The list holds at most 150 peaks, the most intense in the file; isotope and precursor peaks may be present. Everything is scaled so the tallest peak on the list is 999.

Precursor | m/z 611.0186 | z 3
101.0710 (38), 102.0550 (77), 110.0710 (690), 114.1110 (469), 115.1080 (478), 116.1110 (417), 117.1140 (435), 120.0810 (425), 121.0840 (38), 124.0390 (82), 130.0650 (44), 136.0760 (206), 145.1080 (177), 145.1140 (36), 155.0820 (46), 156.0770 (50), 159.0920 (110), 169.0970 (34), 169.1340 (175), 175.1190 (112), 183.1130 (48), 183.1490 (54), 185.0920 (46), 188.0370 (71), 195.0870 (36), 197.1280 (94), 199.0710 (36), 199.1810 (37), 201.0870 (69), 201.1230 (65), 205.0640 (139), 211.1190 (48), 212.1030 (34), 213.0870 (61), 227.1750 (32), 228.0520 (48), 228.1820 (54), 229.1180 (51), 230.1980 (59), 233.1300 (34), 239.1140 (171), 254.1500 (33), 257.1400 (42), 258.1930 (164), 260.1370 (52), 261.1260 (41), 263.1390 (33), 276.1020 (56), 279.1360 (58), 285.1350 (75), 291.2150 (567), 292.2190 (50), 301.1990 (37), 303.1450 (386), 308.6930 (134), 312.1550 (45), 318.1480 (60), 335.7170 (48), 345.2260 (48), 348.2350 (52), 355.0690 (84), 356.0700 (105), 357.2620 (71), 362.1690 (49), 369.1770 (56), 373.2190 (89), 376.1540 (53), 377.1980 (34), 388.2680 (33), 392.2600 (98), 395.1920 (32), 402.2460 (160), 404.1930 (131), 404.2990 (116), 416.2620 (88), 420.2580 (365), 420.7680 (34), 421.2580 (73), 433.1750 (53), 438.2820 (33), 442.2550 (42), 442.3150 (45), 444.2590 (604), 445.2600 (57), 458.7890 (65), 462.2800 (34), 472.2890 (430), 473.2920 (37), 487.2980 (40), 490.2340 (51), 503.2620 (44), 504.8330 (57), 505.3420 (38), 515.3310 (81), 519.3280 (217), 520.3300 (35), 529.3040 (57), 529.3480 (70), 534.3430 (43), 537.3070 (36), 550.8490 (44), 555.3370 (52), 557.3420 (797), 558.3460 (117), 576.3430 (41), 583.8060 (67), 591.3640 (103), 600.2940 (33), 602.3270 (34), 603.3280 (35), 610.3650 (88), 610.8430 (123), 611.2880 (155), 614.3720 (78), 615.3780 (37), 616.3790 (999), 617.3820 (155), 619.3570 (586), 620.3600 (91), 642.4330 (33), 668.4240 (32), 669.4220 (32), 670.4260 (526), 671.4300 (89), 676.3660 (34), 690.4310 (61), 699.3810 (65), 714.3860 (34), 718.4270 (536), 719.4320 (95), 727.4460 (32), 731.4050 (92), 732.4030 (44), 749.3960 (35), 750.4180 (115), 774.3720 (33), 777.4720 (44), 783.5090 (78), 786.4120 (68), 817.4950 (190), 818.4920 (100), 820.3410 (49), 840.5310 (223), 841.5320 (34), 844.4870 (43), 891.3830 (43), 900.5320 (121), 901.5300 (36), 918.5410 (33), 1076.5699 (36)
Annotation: 616.3790 [y4], 557.3420 [b4], 444.2590 [b3], 291.2150 [y1], 670.4260 [b5], 115.1080 [reporter], 114.1110 [reporter], 117.1140 [reporter], 116.1110 [reporter], 420.2580 [y2], 840.5310 [b7], 519.3280 [y3], 145.1080 [cleaved tag], 402.2460 [y2-18], 617.3820 [y4 isotope], 308.6930 [y4^2+], 558.3460 [b4 isotope], 731.4050 [y5], 373.2190 [b2], 671.4300 [b5 isotope], 416.2620 [a3], 783.5090 [b6], 102.0550 [immonium E], 421.2580 [y2 isotope], 529.3480 [a4], 318.1480 [int(LGM(+15.99))], 445.2600 [b3 isotope], 376.1540 [int(M(+15.99)LD)], 433.1750 [int(GM(+15.99)LD)], 260.1370 [b1], 292.2190 [y1 isotope], 345.2260 [a2], 312.1550 [int(DPV)], 732.4030 [y5 isotope], 844.4870 [y6], 520.3300 [y3 isotope], 841.5320 [b7 isotope], 714.3860 [y5-17], 642.4330 [a5]
Call: (+144.10)-DLAILLGM(+15.99)LDPVEK(+144.10)
Probability correct: 99%
Modifications: an iTRAQ 4-plex tag on the N-terminus, oxidation on M8 and an iTRAQ 4-plex tag on K14; Monoisotopic mass: 1830.0416 Da; Matched intensity: 46%; Protein's organism: Mus musculus

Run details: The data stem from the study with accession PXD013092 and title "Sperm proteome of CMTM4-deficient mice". Species sampled: Mus musculus. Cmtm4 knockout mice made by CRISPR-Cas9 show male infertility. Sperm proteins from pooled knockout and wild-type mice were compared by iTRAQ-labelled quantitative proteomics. Recorded for this sample: material: sperm; itraq mix: Cmtm4 knockout and wild type. The peptides result from digestion with trypsin. Measured on Q Exactive.